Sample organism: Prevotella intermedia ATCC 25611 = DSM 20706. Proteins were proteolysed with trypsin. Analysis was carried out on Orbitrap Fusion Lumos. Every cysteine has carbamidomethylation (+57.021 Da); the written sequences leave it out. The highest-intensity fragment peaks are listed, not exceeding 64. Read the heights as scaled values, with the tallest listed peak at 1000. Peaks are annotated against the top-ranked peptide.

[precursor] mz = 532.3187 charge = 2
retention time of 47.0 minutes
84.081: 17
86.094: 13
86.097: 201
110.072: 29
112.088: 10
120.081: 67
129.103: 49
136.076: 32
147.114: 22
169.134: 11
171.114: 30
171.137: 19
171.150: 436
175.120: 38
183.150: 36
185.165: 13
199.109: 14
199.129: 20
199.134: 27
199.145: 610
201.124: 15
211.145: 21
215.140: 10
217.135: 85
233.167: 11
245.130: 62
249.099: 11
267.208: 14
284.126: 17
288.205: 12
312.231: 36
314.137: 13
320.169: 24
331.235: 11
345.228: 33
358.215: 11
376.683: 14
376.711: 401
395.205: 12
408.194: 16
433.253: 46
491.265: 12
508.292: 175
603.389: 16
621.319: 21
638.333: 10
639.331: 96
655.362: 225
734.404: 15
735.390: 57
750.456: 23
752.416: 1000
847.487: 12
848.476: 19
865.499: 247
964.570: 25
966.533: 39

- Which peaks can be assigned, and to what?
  {"288.205": "y2", "345.228": "y3", "508.292": "y4", "655.362": "y5", "752.416": "y6", "376.711": "y6++", "865.499": "y7", "433.253": "y7++", "964.570": "y8", "199.145": "b2", "312.231": "b3", "491.265": "y4-NH3", "638.333": "y5-NH3", "735.390": "y6-NH3", "848.476": "y7-NH3", "171.150": "a2", "183.150": "internal LP-CO", "211.145": "internal LP", "217.135": "internal PF-CO", "245.130": "internal PF", "358.215": "internal LPF", "408.194": "internal PFY", "621.319": "internal PFYGR", "86.097": "immonium L/I", "112.088": "immonium R-NH3", "120.081": "immonium F", "136.076": "immonium Y"}

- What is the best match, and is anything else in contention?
  1) VVLPFYGRL	0.99

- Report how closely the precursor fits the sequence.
  Computed m/z 532.3186, giving +0.2 ppm error.